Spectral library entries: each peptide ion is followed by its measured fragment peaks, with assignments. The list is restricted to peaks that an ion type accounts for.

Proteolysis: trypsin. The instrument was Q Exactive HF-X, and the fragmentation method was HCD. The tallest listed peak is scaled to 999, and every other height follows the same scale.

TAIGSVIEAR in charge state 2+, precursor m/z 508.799
143.120	26	int. IG-CO
145.099	484	a2
157.136	55	int. AI-CO
159.115	20	int. SV-CO
171.115	68	int. IG
173.095	504	b2
175.122	68	y1
185.131	22	int. AI
185.167	23	int. VI-CO
187.110	21	int. SV
213.163	16	int. VI
240.138	21	int. IGS-H2O
246.160	175	y2
258.148	29	int. IGS
268.169	14	b3-H2O
286.180	33	b3
328.694	19	y6-H2O^2+
375.204	70	y3
413.748	34	y8-H2O^2+
422.753	15	y8^2+
488.289	208	y4
499.788	18	p-H2O^2+
587.359	108	y5
674.392	210	y6
713.406	63	y7-H2O
731.415	999	y7
826.490	18	y8-H2O
844.500	410	y8
915.544	28	y9
Estimated confidence: very strong